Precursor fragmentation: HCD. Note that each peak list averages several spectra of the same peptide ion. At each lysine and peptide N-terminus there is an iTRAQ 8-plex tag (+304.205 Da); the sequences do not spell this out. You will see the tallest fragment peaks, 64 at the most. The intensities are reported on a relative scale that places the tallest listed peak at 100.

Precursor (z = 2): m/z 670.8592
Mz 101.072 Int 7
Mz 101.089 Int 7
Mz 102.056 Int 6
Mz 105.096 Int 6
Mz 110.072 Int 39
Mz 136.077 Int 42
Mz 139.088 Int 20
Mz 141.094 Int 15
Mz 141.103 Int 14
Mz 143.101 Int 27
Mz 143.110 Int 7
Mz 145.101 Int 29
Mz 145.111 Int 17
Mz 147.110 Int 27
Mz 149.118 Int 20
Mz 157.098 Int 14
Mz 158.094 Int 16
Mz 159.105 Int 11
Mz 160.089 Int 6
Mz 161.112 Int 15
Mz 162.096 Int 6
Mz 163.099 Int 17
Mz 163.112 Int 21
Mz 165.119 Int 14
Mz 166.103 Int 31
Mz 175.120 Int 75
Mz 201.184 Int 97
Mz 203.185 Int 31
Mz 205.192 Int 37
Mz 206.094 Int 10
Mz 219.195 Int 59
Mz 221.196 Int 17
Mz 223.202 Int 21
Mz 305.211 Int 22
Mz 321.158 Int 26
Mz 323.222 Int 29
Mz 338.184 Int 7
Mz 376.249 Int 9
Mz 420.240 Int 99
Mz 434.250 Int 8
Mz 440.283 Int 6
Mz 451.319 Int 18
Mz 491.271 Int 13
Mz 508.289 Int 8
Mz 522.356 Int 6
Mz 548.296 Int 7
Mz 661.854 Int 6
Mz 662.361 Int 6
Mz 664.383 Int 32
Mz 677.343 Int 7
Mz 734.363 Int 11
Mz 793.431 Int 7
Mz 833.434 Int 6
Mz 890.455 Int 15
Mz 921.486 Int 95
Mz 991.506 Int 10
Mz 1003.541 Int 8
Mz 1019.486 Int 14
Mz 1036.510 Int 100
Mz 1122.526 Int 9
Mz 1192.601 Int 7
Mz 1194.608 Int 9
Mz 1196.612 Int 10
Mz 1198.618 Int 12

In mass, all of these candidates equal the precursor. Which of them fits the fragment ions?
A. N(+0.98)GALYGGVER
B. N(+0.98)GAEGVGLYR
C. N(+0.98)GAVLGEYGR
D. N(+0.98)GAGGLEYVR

Best fit: B

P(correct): 99%
Annotation:
420.240	b1
921.486	y9
175.120	y1
136.077	Imm-Y
664.383	y6
321.158	y2-NH3
305.211	tag ion
158.094	y1-NH3
890.455	b7
491.271	y4-NH3
734.363	b5
434.250	y3-NH3
508.289	y4
1003.541	b8
677.343	b4
793.431	y7
338.184	y2
548.296	b3
102.056	Imm-E
662.361	precursor-NH3++
661.854	precursor-H2O++
833.434	b6